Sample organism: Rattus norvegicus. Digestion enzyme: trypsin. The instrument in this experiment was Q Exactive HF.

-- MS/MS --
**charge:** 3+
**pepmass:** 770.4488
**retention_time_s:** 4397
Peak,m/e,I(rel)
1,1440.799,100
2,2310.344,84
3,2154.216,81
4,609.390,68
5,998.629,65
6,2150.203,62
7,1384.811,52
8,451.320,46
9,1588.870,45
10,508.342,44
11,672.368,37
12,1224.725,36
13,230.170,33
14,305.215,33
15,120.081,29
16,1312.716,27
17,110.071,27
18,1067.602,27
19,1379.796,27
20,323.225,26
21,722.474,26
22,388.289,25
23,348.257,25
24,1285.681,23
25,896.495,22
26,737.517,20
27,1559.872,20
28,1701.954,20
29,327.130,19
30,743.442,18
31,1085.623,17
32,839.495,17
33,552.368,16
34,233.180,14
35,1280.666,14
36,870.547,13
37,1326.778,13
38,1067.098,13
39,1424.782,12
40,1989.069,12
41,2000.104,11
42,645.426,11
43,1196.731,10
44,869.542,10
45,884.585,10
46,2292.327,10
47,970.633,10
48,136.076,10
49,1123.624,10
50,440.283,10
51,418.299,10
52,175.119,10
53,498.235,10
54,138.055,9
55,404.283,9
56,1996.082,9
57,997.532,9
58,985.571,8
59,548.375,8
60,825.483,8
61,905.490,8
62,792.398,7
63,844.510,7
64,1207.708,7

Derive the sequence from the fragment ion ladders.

Charge 3+ and m/z 770.4488 put the neutral mass of the precursor at 2308.325 Da.

Here is the y series, read from the C-terminus and starting from water plus a proton (19.018):
y1 451.320: +432.302 = K(+304.21)
y2 508.342: +57.022 = G
y3 609.390: +101.048 = T
y4 722.474: +113.084 = L/I
y5 869.542: +147.068 = F
y7 1085.623: +216.081 = possibly D + T, or E + S (order not shown)
Gap from the last y ion to MH+: 1223.71 = a stretch that the mass alone does not identify

b ions: N-terminus first, starting mass one proton (1.007):
b1 737.517: +736.510 = K(+304.21) with the terminal +304.21
b2 884.585: +147.068 = F
b3 998.629: +114.044 = N
b5 1224.725: +226.096 = possibly E + P (order not shown)
b7 1440.799: +216.074 = possibly D + T, or E + S (order not shown)

What the steps support is [TMTpro]-K[TMTpro]FN<226.096><216.074>FLTGK[TMTpro]; they leave the rest open. I and L are not distinguished.

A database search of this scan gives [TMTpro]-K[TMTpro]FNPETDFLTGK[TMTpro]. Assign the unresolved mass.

PE accounts for the 226.096 gap (calc. 226.095).
TD accounts for the 216.074 gap (calc. 216.075).
The peptide's calculated mass is 2308.325 Da.

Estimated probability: 0.99
Peak identities: 120.081 immonium F, 305.215 intact tag, 451.320 y(1), 508.342 y(2), 609.390 y(3), 722.474 y(4), 737.517 b(1), 869.542 y(5), 884.585 b(2), 970.633 a(3), 998.629 b(3), 1067.602 y(7)-H2O, 1085.623 y(7), 1196.731 a(5), 1207.708 b(5)-NH3, 1224.725 b(5), 1440.799 b(7)